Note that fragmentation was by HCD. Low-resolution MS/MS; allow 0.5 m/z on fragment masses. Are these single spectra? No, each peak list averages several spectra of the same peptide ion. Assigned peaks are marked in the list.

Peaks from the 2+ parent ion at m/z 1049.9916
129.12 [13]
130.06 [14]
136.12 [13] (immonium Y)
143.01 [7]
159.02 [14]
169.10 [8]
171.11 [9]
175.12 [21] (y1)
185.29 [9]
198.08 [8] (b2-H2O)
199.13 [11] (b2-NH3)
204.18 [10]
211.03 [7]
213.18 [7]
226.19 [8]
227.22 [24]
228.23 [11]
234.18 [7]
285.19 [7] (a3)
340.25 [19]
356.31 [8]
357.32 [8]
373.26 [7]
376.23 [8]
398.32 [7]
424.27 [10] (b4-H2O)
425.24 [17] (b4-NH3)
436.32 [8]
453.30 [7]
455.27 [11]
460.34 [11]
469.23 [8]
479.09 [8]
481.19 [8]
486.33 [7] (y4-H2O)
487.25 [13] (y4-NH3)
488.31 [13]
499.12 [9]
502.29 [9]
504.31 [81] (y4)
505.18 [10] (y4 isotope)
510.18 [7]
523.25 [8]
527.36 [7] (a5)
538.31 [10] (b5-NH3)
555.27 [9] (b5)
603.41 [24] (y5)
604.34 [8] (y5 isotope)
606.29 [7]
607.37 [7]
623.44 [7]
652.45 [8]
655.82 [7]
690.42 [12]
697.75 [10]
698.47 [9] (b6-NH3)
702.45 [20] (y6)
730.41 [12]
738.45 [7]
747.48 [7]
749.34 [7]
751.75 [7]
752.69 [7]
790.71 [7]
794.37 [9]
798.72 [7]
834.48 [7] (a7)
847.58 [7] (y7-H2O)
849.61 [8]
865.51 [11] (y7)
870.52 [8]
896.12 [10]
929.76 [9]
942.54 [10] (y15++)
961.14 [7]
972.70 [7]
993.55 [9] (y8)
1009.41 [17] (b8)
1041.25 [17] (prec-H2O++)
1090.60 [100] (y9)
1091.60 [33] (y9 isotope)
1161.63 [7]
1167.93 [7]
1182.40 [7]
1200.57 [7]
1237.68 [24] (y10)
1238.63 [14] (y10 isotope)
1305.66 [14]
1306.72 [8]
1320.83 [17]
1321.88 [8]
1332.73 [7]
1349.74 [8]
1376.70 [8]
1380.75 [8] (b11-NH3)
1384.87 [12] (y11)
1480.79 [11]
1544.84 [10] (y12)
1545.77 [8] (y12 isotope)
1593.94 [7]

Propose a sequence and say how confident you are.
QSPELC[+57.0215]M[+15.9949]FPQYVVPTMR
Posterior probability: 99%
Competing matches: none found

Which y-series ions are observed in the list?
y1, y4, y5, y6, y7, y8, y9, y10, y11, y12 and y15.

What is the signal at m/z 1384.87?
At m/z 1384.87 the ion is y11, which denotes the last 11 residues (MFPQYVVPTMR), charge 1+.

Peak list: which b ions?
b5 and b8.

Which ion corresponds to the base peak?
m/z 1090.60 is due to y9, that is, the last 9 residues (PQYVVPTMR), charge 1+.